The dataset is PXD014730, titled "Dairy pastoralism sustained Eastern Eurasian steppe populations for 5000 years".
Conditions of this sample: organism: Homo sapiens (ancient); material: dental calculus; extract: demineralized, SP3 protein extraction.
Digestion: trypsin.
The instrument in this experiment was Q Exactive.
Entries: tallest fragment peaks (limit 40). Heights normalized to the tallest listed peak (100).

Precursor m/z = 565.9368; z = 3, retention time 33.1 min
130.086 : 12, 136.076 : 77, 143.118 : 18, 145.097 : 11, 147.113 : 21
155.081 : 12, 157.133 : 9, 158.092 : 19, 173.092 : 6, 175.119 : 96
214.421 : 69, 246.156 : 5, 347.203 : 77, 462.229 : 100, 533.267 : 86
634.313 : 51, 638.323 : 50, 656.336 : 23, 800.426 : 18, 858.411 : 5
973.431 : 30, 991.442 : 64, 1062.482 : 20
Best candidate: EALRADYGDATADATR (confidence 90%)
Modified residues: none; Molecular formula: C69H110N22O28; Matched intensity: 80%; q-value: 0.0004; Measured neutral mass: 1694.789 Da
Fragment matches:
y4 462.23
y1 175.12
y5 533.27
immonium Y 136.08
y3 347.20
b9 991.44
y6 634.31
b6-H2O 638.32
b9-H2O 973.43
b6 656.34
b10 1062.48
y1-NH3 158.09
a2 173.09
b8-H2O 858.41